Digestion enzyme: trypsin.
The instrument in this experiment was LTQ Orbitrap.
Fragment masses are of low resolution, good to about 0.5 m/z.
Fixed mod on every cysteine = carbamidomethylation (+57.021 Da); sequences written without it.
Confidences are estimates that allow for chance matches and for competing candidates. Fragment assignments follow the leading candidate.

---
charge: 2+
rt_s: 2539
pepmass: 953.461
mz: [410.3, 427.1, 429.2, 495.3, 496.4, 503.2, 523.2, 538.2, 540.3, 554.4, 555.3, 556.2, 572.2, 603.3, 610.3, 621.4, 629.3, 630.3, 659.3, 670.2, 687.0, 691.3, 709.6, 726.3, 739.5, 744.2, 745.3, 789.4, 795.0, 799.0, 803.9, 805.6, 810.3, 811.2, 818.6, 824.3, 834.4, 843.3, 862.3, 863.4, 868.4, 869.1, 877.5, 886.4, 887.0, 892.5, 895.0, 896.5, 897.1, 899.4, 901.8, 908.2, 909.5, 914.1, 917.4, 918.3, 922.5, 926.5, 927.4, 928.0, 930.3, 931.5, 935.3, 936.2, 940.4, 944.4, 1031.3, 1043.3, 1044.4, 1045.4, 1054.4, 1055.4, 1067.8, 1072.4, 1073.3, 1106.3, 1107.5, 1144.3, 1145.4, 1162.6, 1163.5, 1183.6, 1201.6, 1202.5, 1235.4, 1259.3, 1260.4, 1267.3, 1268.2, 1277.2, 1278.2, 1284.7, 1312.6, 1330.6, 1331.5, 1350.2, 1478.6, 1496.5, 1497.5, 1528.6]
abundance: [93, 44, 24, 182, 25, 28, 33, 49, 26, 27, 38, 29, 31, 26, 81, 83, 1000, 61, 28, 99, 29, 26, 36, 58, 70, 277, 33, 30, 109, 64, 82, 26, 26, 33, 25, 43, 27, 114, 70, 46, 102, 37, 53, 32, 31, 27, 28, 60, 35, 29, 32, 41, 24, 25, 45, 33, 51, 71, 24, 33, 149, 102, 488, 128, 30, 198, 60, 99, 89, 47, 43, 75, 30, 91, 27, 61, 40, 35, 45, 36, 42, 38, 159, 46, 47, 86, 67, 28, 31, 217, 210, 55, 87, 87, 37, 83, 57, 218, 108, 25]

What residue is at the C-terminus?
K = lysine.

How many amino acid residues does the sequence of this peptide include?
A total of 16 residues.

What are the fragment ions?
410.3,y3+
429.2,b4+
555.3,y4-NH3+
572.2,y4+
629.3,y5+
630.3,y5+ isotope
726.3,y6-H2O+
744.2,y6+
745.3,y6+ isotope
803.9,y13++
834.4,b7+
843.3,y7+
868.4,y14++ or b15-H2O++
1054.4,y9-H2O+
1055.4,y9-NH3+
1072.4,y9+
1073.3,y9+ isotope
1144.3,b10-H2O+
1145.4,b10-NH3+
1162.6,b10+
1201.6,y10+
1202.5,y10+ isotope
1259.3,b11-H2O+
1277.2,b11+
1278.2,b11+ isotope
1312.6,y11-H2O+
1330.6,y11+
1331.5,y11+ isotope
1478.6,b13-H2O+
1496.5,b13+
1497.5,b13+ isotope

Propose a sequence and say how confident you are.
IGEEFEEQTVDGR[+6.0201]PCK[+6.0201] - 0.99